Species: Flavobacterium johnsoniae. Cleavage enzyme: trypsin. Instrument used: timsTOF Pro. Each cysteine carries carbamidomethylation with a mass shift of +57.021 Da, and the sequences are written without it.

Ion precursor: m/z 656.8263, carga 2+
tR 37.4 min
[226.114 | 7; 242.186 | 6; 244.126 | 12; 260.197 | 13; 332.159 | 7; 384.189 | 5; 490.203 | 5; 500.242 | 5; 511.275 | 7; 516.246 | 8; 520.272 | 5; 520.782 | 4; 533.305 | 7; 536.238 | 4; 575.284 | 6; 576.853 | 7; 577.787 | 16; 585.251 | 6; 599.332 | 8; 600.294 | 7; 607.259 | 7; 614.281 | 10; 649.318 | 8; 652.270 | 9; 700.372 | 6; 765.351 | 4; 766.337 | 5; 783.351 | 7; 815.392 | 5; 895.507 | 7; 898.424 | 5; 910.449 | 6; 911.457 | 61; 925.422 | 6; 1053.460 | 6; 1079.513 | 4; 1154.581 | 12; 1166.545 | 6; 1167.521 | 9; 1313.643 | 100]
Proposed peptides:
* SADKPDFYEIK - very high, 99%
Modifications: none; Chemical formula: C60H89N13O20; Monoisotopic mass: 1311.6347 Da; Bonds covered: 6 of 10; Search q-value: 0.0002; Source protein: Phosphoribosylformylglycinamidine synthase (purL, A0A1J7BM76); Location: 226-236; Organism: Flavobacterium johnsoniae; Neutral mass: 1311.638 Da; Order not shown by the fragments: S1-A2, P5-D6, F7-E9
Peak identities: 260.20 y2 | 911.46 y7 | 520.27 y8²⁺ | 1154.58 y9 | 577.79 y9²⁺ | 614.28 b6 | 1053.46 b9 | 1166.55 b10 | 242.19 y2-H2O | 511.28 y8-H2O²⁺ | 384.19 b4-H2O | 765.35 internal PDFYEI